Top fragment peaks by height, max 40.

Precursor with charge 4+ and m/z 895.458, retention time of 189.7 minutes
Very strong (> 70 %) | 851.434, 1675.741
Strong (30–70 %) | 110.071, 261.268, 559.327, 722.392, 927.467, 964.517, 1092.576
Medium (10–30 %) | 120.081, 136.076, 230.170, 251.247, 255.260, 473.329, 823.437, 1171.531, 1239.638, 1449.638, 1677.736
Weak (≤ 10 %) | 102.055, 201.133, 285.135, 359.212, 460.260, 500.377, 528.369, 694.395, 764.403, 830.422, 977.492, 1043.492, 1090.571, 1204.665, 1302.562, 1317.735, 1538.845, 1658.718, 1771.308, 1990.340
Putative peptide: [TMT6plex]-ETVYEIQFHAVK[TMT6plex]PEFMEDYLNQFSR
Estimated confidence: secure
Mods: a TMT 6/10/11-plex tag on the N-terminus and a TMT 6/10/11-plex tag on K12
Formula: C159[13C]8H246N36[15N]2O47S
Bond coverage: 13 of 24
Neutral mass: 3577.803 Da
Fragment assignments:
y6+: 764.403
y7+: 927.467
y9+: 1171.531
y11+: 1449.638
y13+: 1675.741
b1+: 359.212
b2+: 460.260
b3+: 559.327
b4+: 722.392
b5+: 851.434
b6+: 964.517
b7+: 1092.576
b8+: 1239.638
y13-NH3+: 1658.718
a4+: 694.395
a5+: 823.437
int. FH: 285.135
int. AVK[TMT6plex]: 528.369
immonium E: 102.055
immonium H: 110.071
immonium F: 120.081
immonium Y: 136.076
whole tag: 230.170

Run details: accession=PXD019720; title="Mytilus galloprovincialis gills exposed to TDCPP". Sample: Mytilus galloprovincialis. Experimental condition: run type: fraction series; material: gills; mixed conditions: control, solvent control (acetone) and TDCPP 10 µg/L at 7 and 28 days; extract: high pH reversed-phase peptide fraction; fraction: fraction 7. Proteolysis: trypsin. Which instrument? LTQ Orbitrap Elite.